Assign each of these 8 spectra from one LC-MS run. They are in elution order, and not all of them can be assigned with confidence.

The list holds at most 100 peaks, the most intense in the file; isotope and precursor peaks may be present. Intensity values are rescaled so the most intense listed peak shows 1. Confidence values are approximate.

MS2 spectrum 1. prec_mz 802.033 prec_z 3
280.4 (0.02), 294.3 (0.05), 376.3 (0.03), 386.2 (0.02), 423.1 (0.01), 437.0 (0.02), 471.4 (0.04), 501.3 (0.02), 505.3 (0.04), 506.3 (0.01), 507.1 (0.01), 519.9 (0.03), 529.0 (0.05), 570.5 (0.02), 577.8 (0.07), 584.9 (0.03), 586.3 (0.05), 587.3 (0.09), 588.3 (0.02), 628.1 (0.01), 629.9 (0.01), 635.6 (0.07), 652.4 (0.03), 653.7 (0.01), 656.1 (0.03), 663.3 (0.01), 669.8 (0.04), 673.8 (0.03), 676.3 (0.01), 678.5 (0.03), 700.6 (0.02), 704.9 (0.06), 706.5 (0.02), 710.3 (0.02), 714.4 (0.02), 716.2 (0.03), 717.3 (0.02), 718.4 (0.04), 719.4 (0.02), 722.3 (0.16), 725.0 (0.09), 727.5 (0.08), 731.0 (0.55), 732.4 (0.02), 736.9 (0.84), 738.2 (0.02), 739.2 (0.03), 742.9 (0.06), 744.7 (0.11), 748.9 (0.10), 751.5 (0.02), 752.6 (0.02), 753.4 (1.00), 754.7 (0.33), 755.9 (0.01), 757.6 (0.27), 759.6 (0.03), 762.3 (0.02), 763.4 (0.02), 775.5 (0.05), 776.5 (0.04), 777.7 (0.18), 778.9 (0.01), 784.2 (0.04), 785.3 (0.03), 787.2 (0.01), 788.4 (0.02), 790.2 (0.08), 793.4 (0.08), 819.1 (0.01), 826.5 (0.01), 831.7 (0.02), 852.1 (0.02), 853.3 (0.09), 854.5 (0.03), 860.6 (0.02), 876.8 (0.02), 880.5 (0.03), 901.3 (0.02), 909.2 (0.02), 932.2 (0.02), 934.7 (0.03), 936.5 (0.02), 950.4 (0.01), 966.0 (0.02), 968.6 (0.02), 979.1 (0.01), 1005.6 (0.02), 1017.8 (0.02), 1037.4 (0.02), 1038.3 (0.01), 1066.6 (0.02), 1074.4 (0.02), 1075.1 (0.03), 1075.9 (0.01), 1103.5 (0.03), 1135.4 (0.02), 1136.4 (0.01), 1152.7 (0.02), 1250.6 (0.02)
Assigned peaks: 376.3 y1+ | 471.4 b5-H3PO4++ | 505.3 y2+ | 506.3 y2+ M+1 | 529.0 b6-H3PO4++ | 586.3 b7-H3PO4++ | 587.3 b1+ | 588.3 b1+ M+1 | 652.4 y3+ | 669.8 b8-H3PO4++ | 727.5 b9-H3PO4++ | 753.4 b3-H2O+ | 853.3 y5+ | 968.6 y6+ | 1135.4 y7+ | 1136.4 y7+ M+1
Call: (tmt)-K(tmt)PSTS(ph)DDS(ph)DSNFEK(tmt) [about even]; alternatively (tmt)-K(tmt)PST(ph)SDDS(ph)DSNFEK(tmt) [less likely]; alternatively (tmt)-K(tmt)PS(ph)TSDDS(ph)DSNFEK(tmt) [less likely]
The site of the modification is ambiguous.
Neutral mass: 2403.077 Da

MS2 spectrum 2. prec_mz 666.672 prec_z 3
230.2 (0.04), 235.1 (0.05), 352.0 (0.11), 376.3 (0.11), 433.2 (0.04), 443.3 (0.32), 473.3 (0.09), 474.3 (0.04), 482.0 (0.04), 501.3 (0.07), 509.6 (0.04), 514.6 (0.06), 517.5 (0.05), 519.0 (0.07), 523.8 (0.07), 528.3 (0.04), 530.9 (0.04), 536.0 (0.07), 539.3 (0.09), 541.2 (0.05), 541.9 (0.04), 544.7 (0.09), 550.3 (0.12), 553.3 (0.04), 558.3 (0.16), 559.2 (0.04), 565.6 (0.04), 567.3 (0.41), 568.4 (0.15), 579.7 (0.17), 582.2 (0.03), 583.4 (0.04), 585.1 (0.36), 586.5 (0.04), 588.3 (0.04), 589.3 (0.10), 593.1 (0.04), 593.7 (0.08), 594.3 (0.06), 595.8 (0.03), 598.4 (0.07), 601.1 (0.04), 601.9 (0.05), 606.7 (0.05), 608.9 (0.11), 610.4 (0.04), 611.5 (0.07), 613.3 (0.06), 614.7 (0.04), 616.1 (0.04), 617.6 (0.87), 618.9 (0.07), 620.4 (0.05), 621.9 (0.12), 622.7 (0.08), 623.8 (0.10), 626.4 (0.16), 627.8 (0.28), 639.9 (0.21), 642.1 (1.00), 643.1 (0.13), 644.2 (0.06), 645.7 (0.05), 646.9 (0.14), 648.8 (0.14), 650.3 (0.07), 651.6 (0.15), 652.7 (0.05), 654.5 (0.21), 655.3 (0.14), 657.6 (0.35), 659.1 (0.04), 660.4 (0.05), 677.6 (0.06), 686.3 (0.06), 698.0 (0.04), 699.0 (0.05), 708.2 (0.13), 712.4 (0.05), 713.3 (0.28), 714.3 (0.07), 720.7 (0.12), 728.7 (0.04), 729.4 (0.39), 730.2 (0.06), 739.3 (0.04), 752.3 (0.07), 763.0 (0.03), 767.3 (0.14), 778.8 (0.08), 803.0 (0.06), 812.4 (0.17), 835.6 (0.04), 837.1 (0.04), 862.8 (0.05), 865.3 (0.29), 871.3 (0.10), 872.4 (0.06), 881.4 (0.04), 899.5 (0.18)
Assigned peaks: 376.3 y1+ | 443.3 b3-H3PO4+ | 501.3 b8-H3PO4++ | 539.3 y2+ | 544.7 b9-H3PO4++ | 550.3 b8++ | 567.3 y8++ | 585.1 b9-H2O++ or b9-NH3++ | 623.8 y9++ | 626.4 y3+ | 713.3 y4+ | 714.3 y4+ M+1 | 729.4 y11++ | 752.3 b5+ | 767.3 b6-H3PO4+ | 812.4 y5+ | 865.3 b6+ | 881.4 y6-H2O+ | 899.5 y6+
Call: (tmt)-SGS(ph)PNLPHSVSSYK(tmt) [more likely than not]; alternatively (tmt)-S(ph)GSPNLPHSVSSYK(tmt) [less likely]
The site of the modification is ambiguous.
Neutral mass: 1996.994 Da

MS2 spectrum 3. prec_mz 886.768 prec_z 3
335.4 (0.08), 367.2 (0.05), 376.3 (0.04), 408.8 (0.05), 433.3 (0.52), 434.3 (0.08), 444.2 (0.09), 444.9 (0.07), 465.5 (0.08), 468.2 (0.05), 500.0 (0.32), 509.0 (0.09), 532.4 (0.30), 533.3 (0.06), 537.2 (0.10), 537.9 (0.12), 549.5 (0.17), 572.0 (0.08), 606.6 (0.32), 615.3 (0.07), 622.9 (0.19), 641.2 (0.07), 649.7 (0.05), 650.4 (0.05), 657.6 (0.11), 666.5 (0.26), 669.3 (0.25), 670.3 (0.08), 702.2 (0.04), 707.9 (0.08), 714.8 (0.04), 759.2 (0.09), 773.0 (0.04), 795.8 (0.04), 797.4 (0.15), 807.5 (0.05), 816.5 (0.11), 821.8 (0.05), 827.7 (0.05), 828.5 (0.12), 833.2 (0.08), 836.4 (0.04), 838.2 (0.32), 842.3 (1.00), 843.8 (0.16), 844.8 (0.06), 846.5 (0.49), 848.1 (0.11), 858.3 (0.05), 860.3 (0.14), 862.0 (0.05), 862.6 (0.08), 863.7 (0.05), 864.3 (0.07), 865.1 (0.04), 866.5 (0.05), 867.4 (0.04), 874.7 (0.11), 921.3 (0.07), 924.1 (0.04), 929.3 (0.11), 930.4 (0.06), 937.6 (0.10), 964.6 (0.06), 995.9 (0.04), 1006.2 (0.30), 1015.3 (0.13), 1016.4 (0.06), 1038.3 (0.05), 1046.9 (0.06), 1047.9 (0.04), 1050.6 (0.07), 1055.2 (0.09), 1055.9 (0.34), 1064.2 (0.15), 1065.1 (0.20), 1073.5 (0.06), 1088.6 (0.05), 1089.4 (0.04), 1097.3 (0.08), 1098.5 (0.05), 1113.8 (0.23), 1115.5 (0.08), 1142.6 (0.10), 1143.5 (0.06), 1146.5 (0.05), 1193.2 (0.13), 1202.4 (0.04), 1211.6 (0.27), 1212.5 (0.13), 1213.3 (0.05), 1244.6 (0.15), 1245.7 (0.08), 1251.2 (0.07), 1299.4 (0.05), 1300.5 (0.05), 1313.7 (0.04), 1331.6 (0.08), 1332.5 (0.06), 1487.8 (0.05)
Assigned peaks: 367.2 b1+ | 376.3 y1+ | 433.3 y2+ | 434.3 y2+ M+1 | 444.2 y6++ | 468.2 b2+ | 509.0 b8++ or y7++ | 532.4 y3+ | 533.3 y3+ M+1 | 537.2 y8++ | 622.9 b10++ | 666.5 b11++ | 669.3 y4+ | 670.3 y4+ M+1 | 707.9 y11++ | 816.5 y5+ | 858.3 b6+ | 929.3 b7+ | 930.4 b7+ M+1 | 1015.3 b18-H3PO4++ | 1055.2 b18-H2O++ | 1064.2 b18++ | 1073.5 y8+ | 1113.8 b19++ | 1115.5 b9+ | 1146.5 y20++ | 1244.6 b10+ | 1245.7 b10+ M+1 | 1331.6 b11+ | 1332.5 b11+ M+1 | 1487.8 b13-H3PO4+
Call: (tmt)-HTFSGVASVESSS(ph)GEAFHVGK(tmt) [more likely than not]; alternatively (tmt)-HTFSGVASVESS(ph)SGEAFHVGK(tmt) [less likely]
The site of the modification is ambiguous.
Neutral mass: 2657.282 Da

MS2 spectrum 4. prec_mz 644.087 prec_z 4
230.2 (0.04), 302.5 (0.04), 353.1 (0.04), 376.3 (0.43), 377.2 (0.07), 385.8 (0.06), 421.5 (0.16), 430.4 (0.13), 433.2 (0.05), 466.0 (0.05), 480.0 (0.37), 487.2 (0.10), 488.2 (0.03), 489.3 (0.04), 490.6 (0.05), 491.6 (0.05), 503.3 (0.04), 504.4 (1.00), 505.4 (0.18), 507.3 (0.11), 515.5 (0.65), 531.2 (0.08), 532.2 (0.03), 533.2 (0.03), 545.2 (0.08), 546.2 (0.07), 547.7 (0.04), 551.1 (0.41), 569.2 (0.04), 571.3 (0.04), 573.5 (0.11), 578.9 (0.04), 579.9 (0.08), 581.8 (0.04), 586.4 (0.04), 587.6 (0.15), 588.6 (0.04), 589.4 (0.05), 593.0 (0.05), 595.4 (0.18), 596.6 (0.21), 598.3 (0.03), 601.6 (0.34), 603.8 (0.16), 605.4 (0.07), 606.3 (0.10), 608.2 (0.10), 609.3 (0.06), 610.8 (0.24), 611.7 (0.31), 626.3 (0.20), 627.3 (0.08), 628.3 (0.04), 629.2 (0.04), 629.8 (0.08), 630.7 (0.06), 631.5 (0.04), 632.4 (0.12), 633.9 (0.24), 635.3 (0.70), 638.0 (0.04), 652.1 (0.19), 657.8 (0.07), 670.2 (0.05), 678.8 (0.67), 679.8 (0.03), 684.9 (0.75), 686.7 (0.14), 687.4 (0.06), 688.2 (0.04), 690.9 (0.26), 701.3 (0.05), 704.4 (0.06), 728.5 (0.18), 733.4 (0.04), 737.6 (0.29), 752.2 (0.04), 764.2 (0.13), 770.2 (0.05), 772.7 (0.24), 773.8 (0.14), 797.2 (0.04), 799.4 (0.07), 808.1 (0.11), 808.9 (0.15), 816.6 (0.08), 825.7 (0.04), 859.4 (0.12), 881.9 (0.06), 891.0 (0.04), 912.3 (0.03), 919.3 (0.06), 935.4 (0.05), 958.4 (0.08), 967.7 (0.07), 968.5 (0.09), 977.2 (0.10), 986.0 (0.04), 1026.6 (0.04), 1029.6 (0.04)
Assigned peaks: 376.3 y1+ | 377.2 y1+ M+1 | 480.0 b8++ | 487.2 b3+ | 488.2 b3+ M+1 | 504.4 y2+ | 505.4 y2+ M+1 | 515.5 b9++ | 551.1 b10++ | 601.6 b11++ | 652.1 b12++ | 701.3 b5+ | 704.4 y4+ | 728.5 y11-H2O++ | 737.6 y11++ | 772.7 y12++ | 808.9 y13++ or y14-H3PO4++ | 859.4 b7+ | 958.4 b8+ | 977.2 b18-H2O++ | 1029.6 b9+
Call: (tmt)-VASVDSAVAATTPTS(ph)MATVQK(tmt) [more likely than not]; alternatively (tmt)-VASVDSAVAATT(ph)PTSMATVQK(tmt) [less likely]; alternatively (tmt)-VASVDSAVAATTPT(ph)SMATVQK(tmt) [less likely]
The site of the modification is ambiguous.
Neutral mass: 2572.319 Da

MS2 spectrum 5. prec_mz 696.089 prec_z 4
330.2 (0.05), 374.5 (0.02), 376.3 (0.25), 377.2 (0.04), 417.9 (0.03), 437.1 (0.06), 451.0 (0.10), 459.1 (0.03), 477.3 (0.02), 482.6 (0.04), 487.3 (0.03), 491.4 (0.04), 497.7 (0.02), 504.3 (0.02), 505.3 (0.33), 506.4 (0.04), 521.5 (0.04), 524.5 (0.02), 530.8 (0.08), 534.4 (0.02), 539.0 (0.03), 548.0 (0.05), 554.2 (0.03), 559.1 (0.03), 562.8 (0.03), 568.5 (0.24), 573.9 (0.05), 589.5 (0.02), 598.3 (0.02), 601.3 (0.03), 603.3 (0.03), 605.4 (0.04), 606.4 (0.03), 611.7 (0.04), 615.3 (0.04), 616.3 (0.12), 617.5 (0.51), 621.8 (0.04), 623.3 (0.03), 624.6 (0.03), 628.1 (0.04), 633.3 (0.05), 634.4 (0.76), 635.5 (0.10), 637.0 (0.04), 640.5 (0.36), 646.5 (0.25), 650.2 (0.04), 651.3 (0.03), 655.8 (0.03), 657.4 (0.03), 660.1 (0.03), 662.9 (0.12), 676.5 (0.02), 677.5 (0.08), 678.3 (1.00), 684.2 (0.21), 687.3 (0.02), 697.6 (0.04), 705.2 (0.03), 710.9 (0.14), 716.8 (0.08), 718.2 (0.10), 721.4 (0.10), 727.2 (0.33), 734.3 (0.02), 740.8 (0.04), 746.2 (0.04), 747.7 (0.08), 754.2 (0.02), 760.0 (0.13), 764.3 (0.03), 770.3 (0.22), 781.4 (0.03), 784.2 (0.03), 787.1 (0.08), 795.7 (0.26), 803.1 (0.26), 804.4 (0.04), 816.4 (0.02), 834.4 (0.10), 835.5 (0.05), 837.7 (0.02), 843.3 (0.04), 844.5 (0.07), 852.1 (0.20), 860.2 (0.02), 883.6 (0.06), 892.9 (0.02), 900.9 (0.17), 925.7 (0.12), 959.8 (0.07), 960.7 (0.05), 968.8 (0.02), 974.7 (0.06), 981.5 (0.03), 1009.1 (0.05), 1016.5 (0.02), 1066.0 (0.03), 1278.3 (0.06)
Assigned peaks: 330.2 a1+ | 376.3 y1+ | 377.2 y1+ M+1 | 487.3 y2-H2O+ | 505.3 y2+ | 506.4 y2+ M+1 | 603.3 b3+ | 616.3 y3-H2O+ | 634.4 y3+ | 635.5 y3+ M+1 | 718.2 b11++ | 734.3 b4+ | 795.7 y13++ or b14-H3PO4++ | 834.4 y5+ | 835.5 y5+ M+1 | 852.1 b15-H3PO4++ | 900.9 b15++ | 925.7 b16-H3PO4++ | 981.5 y6+
Call: (tmt)-QMNMS(ph)PPPGNAGPVIM(ox)SIEEK(tmt) [almost certain]
Mods: a TMT 6/10/11-plex tag on the N-terminus, phosphorylation on S5, oxidation on M16 and a TMT 6/10/11-plex tag on K21
Neutral mass: 2780.327 Da

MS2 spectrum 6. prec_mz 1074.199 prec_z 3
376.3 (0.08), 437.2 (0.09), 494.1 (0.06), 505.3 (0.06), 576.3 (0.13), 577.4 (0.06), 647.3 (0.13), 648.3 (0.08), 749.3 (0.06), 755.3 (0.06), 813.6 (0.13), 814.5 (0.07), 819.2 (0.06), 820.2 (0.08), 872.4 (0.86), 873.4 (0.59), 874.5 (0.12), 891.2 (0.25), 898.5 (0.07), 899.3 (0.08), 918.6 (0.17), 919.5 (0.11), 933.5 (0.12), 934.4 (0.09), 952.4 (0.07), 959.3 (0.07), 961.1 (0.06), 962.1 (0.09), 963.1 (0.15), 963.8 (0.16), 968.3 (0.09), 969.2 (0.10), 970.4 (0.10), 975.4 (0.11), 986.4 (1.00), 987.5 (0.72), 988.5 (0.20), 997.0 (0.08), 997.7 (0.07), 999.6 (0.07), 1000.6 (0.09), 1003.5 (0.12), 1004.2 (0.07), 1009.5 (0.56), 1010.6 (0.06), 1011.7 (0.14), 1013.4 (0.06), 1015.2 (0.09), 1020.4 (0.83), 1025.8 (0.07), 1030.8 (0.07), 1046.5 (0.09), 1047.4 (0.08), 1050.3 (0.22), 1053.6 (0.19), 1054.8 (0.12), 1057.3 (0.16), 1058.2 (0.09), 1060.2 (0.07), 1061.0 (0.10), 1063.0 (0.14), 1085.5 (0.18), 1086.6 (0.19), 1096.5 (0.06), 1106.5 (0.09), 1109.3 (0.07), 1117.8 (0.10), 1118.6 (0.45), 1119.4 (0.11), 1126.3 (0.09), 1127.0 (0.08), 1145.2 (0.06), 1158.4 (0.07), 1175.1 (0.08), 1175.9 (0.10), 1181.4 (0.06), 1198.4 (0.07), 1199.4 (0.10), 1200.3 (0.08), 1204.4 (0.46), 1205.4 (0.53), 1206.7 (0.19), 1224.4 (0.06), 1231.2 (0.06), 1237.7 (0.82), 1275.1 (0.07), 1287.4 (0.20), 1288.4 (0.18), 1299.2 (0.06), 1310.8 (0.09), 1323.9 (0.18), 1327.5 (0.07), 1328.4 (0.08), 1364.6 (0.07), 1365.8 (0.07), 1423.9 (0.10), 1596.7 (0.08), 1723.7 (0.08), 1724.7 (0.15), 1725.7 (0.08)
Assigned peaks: 376.3 y1+ | 505.3 y2+ | 576.3 y3+ | 577.4 y3+ M+1 | 647.3 y4+ | 813.6 y13++ or b14-H3PO4++ | 872.4 y6+ | 873.4 y6+ M+1 | 891.2 b15++ | 898.5 b16-H3PO4++ | 918.6 y15++ | 959.3 b9-H3PO4+ | 963.1 b17-H3PO4++ | 968.3 b8-H2O+ or y7-H2O+ | 986.4 b8+ or y7+ | 1009.5 y16++ | 1057.3 b9+ | 1058.2 b9+ M+1 | 1085.5 y8+ | 1106.5 b10-H3PO4+ | 1117.8 b19++ or y18++ | 1126.3 b20-H3PO4++ | 1198.4 y9+ | 1204.4 b10+ | 1205.4 y21-H3PO4++ | 1287.4 b22++ or b11-H3PO4+ | 1327.5 y10+ | 1723.7 b14+
Call: (tmt)-SS(ph)GTASSVAFT(ph)PLQGLEIVNPQAAEK(tmt) [less likely]; alternatively (tmt)-SSGTAS(ph)SVAFT(ph)PLQGLEIVNPQAAEK(tmt) [less likely]; alternatively (tmt)-SSGTASS(ph)VAFT(ph)PLQGLEIVNPQAAEK(tmt) [less likely]; alternatively (tmt)-SSGT(ph)ASSVAFT(ph)PLQGLEIVNPQAAEK(tmt) [less likely]
The site of the modification is ambiguous.
Neutral mass: 3219.575 Da

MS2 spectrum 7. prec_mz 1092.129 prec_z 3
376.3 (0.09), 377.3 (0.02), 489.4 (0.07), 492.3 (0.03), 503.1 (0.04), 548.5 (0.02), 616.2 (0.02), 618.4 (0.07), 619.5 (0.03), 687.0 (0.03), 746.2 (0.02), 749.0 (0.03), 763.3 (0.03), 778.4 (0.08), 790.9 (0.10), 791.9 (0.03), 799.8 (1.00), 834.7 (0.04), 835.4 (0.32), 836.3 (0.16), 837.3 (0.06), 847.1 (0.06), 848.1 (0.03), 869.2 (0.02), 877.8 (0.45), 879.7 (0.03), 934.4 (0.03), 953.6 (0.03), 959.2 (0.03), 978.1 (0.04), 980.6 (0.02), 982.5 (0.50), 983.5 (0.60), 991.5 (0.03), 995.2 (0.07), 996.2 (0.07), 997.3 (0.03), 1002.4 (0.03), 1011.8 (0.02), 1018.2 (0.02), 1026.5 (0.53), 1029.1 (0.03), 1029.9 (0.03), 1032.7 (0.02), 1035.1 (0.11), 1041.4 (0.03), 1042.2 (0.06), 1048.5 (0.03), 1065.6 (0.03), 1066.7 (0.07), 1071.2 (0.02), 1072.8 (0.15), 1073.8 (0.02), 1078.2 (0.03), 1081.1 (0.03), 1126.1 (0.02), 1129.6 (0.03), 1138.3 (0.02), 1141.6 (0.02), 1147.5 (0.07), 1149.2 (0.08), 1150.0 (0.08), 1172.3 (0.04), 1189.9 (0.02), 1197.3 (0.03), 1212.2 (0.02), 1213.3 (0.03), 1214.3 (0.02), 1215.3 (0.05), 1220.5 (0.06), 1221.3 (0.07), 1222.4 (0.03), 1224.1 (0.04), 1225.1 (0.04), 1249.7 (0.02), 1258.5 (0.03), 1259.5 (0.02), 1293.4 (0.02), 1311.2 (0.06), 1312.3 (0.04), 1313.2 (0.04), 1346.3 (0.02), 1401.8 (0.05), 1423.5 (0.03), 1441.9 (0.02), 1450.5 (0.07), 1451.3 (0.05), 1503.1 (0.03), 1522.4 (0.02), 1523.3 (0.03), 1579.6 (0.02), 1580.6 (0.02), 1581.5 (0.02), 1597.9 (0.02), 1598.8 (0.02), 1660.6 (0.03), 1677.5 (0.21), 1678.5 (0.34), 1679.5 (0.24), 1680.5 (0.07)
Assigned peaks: 376.3 y1+ | 377.3 y1+ M+1 | 503.1 b4-H3PO4+ | 618.4 y3+ | 619.5 y3+ M+1 | 778.4 y4+ | 799.8 y11++ | 835.4 y5+ | 836.3 y5+ M+1 | 847.1 b6+ | 848.1 b6+ M+1 | 877.8 y12++ | 978.1 b7+ | 982.5 y6+ | 995.2 b8-H3PO4+ | 1026.5 y15++ | 1041.4 b17-H3PO4++ | 1149.2 y17++ | 1213.3 b10-H3PO4+ | 1214.3 b10-H3PO4+ M+1 | 1220.5 b19++ | 1311.2 b10+ | 1312.3 b10+ M+1 | 1423.5 b12-H3PO4+ | 1579.6 b13-H3PO4+ | 1580.6 b13-H3PO4+ M+1 | 1597.9 y11+ | 1598.8 y11+ M+1 | 1677.5 b13+
Call: (ac)-M(ox)EDS(ph)MDMDMSPLRPQNYLFGC(cam)ELK(tmt) [about even]; alternatively (ac)-MEDS(ph)M(ox)DMDMSPLRPQNYLFGC(cam)ELK(tmt) [about even]
The site of the modification is ambiguous.
Neutral mass: 3273.365 Da

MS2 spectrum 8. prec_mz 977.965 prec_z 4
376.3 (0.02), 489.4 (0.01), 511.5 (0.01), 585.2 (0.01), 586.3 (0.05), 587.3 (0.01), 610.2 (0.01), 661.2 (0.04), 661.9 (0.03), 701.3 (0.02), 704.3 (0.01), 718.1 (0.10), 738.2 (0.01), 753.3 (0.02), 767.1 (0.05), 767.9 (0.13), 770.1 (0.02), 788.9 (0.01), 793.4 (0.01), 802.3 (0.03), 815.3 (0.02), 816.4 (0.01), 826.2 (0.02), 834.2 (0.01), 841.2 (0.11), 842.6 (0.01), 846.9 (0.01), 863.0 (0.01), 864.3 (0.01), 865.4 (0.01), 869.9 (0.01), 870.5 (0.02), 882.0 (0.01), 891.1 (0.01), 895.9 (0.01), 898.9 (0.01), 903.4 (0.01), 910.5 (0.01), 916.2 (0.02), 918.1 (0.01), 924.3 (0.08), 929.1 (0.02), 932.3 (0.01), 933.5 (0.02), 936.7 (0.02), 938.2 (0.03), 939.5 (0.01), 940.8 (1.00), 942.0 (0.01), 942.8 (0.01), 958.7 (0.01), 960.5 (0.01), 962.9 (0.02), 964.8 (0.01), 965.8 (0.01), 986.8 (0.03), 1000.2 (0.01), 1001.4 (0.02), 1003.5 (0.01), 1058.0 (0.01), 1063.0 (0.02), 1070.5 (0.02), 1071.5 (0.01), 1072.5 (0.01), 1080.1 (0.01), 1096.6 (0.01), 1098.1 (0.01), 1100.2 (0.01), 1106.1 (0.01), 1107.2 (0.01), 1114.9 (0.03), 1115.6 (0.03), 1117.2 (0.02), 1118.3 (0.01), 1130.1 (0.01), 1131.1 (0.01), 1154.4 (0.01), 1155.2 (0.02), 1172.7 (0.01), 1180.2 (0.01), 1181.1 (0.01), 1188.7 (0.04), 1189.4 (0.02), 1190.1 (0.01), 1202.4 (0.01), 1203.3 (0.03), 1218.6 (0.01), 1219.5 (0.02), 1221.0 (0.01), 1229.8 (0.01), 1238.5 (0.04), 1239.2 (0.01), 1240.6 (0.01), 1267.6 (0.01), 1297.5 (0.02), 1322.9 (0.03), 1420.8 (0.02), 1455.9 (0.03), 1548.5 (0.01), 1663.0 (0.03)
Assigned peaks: 586.3 y3+ | 587.3 y3+ M+1 | 661.2 b9++ | 718.1 b10++ | 815.3 y5+ | 816.4 y5+ M+1 | 841.2 b12++ | 924.3 b14-H2O++ | 1063.0 b17++ | 1114.9 y19++ | 1238.5 y21++
Call: (tmt)-M(ox)YHDDDLADLVFPSSATADTS(ph)IFAGQNDPLK(tmt) [less likely]; alternatively (tmt)-M(ox)YHDDDLADLVFPSSATADT(ph)SIFAGQNDPLK(tmt) [less likely]; alternatively (tmt)-M(ox)YHDDDLADLVFPS(ph)SATADTSIFAGQNDPLK(tmt) [less likely]; alternatively (tmt)-M(ox)YHDDDLADLVFPSS(ph)ATADTSIFAGQNDPLK(tmt) [less likely]
The site of the modification is ambiguous.
Neutral mass: 3907.831 Da

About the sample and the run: Organism(s): Homo sapiens. The study examines how short (3 h) amino acid withdrawal remodels the phosphoproteome of cytosolic and nuclear fractions of HEK293T cells. Fractionated samples from fed and starved cells were combined by TMT labelling, enriched for phosphopeptides and split into high-pH fractions. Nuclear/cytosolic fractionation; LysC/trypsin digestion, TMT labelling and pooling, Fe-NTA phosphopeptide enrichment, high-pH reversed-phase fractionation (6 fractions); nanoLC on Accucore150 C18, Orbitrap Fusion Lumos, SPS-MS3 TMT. Recorded for this sample: strain: HEK293T; material: cells; extract: phosphopeptide enrichment (Fe-NTA); fraction: 6. The digestion used trypsin. Instrument used: Orbitrap Fusion Lumos. Fragmentation used: CID. MS2 resolution: low (0.5 m/z tolerance).